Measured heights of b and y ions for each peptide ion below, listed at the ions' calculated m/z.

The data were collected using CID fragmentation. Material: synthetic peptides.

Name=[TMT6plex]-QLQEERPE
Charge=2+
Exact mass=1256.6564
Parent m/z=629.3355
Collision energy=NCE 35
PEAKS
1) mz 507.28; int 100; ann b6(2+)
2) mz 728.41; int 60; ann b4
3) mz 530.26; int 56; ann y4
4) mz 599.37; int 25; ann b3
5) mz 857.46; int 21; ann b5
6) mz 900.44; int 18; ann y7
7) mz 358.23; int 17; ann b1
8) mz 401.21; int 14; ann y3
9) mz 245.11; int 11; ann y2
10) mz 471.31; int 11; ann b2
11) mz 555.81; int 11; ann b7(2+)
12) mz 787.36; int 5; ann y6
13) mz 330.15; int 4; ann y5(2+)
14) mz 659.30; int 4; ann y5
15) mz 1013.56; int 3; ann b6
$$$$

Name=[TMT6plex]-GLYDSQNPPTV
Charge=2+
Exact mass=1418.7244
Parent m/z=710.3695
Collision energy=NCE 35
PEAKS
1) mz 1007.50; int 100; ann b7
2) mz 413.24; int 74; ann y4
3) mz 893.46; int 14; ann b6
4) mz 527.28; int 11; ann y5
5) mz 563.34; int 9; ann b3
6) mz 678.37; int 7; ann b4
7) mz 316.19; int 4; ann y3
8) mz 1104.55; int 2; ann b8
$$$$

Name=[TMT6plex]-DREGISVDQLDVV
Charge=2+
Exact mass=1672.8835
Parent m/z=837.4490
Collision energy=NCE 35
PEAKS
1) mz 729.38; int 100; ann b11(2+)
2) mz 778.91; int 30; ann b12(2+)
3) mz 551.29; int 27; ann b8(2+)
4) mz 1101.57; int 8; ann b8
5) mz 444.24; int 7; ann b6(2+)
6) mz 573.32; int 7; ann y5
7) mz 615.32; int 7; ann b9(2+)
8) mz 671.86; int 7; ann b10(2+)
9) mz 445.27; int 4; ann y4
10) mz 800.45; int 3; ann b5
11) mz 345.20; int 2; ann b1
12) mz 986.55; int 2; ann b7
13) mz 1329.70; int 2; ann y12
14) mz 630.34; int 1; ann b3
$$$$

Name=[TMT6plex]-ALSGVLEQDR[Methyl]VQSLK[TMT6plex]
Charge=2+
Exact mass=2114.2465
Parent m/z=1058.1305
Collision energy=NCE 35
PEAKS
1) mz 973.64; int 100; ann y6
2) mz 1142.63; int 77; ann b9
3) mz 870.50; int 32; ann b14(2+)
4) mz 657.41; int 29; ann b5
5) mz 899.54; int 25; ann b7
6) mz 1027.60; int 22; ann b8
7) mz 770.50; int 21; ann b6
8) mz 1216.72; int 18; ann y8
9) mz 558.34; int 17; ann b4
10) mz 376.28; int 16; ann y1
11) mz 576.39; int 16; ann y3
12) mz 1345.76; int 14; ann y9
13) mz 414.29; int 13; ann b2
14) mz 803.52; int 13; ann y5
15) mz 501.32; int 12; ann b3
16) mz 908.03; int 10; ann y14(2+)
17) mz 1411.81; int 10; ann b11
18) mz 1458.85; int 10; ann y10
19) mz 1701.97; int 10; ann y13
20) mz 1739.99; int 10; ann b14
21) mz 704.45; int 9; ann y4
22) mz 813.95; int 9; ann b13(2+)
23) mz 489.36; int 8; ann y2
24) mz 1088.66; int 8; ann y7
25) mz 1539.87; int 8; ann b12
26) mz 1815.05; int 8; ann y14
27) mz 608.86; int 6; ann y8(2+)
28) mz 1626.90; int 6; ann b13
29) mz 779.46; int 5; ann y11(2+)
30) mz 851.49; int 5; ann y13(2+)
31) mz 1312.74; int 5; ann b10
32) mz 807.97; int 4; ann y12(2+)
33) mz 1557.92; int 4; ann y11
34) mz 1614.94; int 4; ann y12
35) mz 301.21; int 3; ann b1
36) mz 656.87; int 3; ann b10(2+)
37) mz 673.39; int 3; ann y9(2+)
38) mz 729.93; int 3; ann y10(2+)
39) mz 544.83; int 2; ann y7(2+)
40) mz 706.41; int 2; ann b11(2+)
$$$$

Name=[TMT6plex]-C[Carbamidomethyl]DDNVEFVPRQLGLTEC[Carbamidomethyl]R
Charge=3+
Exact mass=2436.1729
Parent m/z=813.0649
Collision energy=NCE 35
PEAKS
1) mz 1052.02; int 100; ann b16(2+)
2) mz 909.47; int 94; ann y15(2+)
3) mz 962.41; int 56; ann b6
4) mz 966.98; int 56; ann y16(2+)
5) mz 620.25; int 50; ann b3
6) mz 738.39; int 50; ann y12(2+)
7) mz 1109.48; int 44; ann b7
8) mz 335.15; int 33; ann y2
9) mz 936.98; int 28; ann b14(2+)
10) mz 1132.59; int 28; ann y9
11) mz 505.23; int 22; ann b2
12) mz 734.30; int 22; ann b4
13) mz 735.35; int 22; ann y6
14) mz 1208.55; int 22; ann b8
15) mz 615.32; int 17; ann y10(2+)
16) mz 833.37; int 17; ann b5
17) mz 880.44; int 17; ann b13(2+)
18) mz 987.50; int 17; ann b15(2+)
19) mz 1024.50; int 17; ann y17(2+)
20) mz 1132.04; int 17; ann b17(2+)
21) mz 731.35; int 11; ann b10(2+)
22) mz 795.38; int 11; ann b11(2+)
23) mz 852.45; int 11; ann y14(2+)
24) mz 976.49; int 11; ann y8
25) mz 848.43; int 6; ann y7
26) mz 851.92; int 6; ann b12(2+)
$$$$

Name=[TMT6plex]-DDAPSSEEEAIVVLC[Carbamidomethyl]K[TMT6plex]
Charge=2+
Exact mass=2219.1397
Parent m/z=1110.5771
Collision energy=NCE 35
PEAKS
1) mz 460.22; int 100; ann b2
2) mz 847.53; int 66; ann y5
3) mz 649.39; int 62; ann y3
4) mz 748.46; int 62; ann y4
5) mz 1689.89; int 61; ann y13
6) mz 1373.63; int 60; ann b11
7) mz 1760.93; int 55; ann y14
8) mz 1472.70; int 52; ann b12
9) mz 1260.54; int 51; ann b10
10) mz 531.26; int 45; ann b3
11) mz 1031.65; int 42; ann y7
12) mz 536.31; int 40; ann y2
13) mz 1571.76; int 39; ann b13
14) mz 1189.51; int 38; ann b9
15) mz 960.61; int 28; ann y6
16) mz 931.42; int 27; ann b7
17) mz 1289.73; int 27; ann y9
18) mz 1060.46; int 25; ann b8
19) mz 1160.69; int 25; ann y8
20) mz 1684.85; int 16; ann b14
21) mz 345.20; int 14; ann b1
22) mz 376.28; int 14; ann y1
23) mz 1418.78; int 12; ann y10
24) mz 1505.81; int 12; ann y11
25) mz 1875.96; int 12; ann y15
26) mz 802.38; int 11; ann b6
27) mz 715.35; int 10; ann b5
28) mz 1592.84; int 8; ann y12
29) mz 628.31; int 5; ann b4
30) mz 1844.88; int 5; ann b15
31) mz 845.45; int 1; ann y13(2+)
32) mz 938.48; int 1; ann y15(2+)
$$$$